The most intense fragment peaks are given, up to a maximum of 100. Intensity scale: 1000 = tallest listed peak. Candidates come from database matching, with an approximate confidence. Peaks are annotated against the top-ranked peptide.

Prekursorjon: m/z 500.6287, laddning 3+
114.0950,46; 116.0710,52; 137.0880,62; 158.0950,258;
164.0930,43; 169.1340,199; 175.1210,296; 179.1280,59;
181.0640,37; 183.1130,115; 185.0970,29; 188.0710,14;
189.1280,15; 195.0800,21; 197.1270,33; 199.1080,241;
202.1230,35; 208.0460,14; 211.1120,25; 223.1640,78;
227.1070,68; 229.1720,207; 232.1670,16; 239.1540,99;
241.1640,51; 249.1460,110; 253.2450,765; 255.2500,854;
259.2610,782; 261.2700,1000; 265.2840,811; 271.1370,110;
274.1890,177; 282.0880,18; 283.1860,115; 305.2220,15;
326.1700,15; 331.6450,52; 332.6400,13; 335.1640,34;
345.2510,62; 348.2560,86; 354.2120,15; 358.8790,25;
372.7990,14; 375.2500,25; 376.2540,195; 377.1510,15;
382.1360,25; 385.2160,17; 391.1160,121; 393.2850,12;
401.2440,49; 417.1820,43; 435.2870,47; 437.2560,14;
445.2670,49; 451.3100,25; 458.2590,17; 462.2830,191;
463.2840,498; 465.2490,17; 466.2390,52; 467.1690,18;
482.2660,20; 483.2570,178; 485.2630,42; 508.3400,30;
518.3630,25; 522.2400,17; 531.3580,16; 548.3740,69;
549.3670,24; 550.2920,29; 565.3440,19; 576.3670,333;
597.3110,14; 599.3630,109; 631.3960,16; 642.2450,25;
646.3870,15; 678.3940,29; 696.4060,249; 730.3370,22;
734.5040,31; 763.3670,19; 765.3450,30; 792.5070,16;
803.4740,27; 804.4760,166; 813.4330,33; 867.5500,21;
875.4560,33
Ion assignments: y1 +R = 175.1210, y2 +V = 274.1890, y5 +VPE = 599.3630, y6 +P = 696.4060, b1 +[TMTpro]-A = 376.2540, b2 +S = 463.2840, b3 +L = 576.3670, b5 +LD = 804.4760, y1-NH3 = 158.0950, y3-H2O = 385.2160, y4-H2O = 482.2660, y4-NH3 = 483.2570, y6-H2O = 678.3940, b2-H2O = 445.2670, a1 = 348.2560, a2 = 435.2870, a3 = 548.3740, LDP internal = 326.1700
Peptide matches: {"[TMTpro]-ASLLDPVPEVR": 0.99}
Modifications: a TMTpro tag on the N-terminus
Formula: C61[13C]7H115N15[15N]2O20
Calculated mass: 1498.8680 Da
Mass error: -2.5 ppm
Matched intensity: 27%
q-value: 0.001
Neutral mass: 1498.864 Da

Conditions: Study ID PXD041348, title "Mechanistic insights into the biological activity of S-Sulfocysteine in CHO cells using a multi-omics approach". The sample material stems from Cricetulus griseus. The sample: run type: fraction series; strain: CHO-K1 GS; material: cells; extract: tryptic peptides, high pH reversed-phase fraction; fraction: fraction 2. Proteins were proteolysed with trypsin. Analysis was carried out on timsTOF Pro.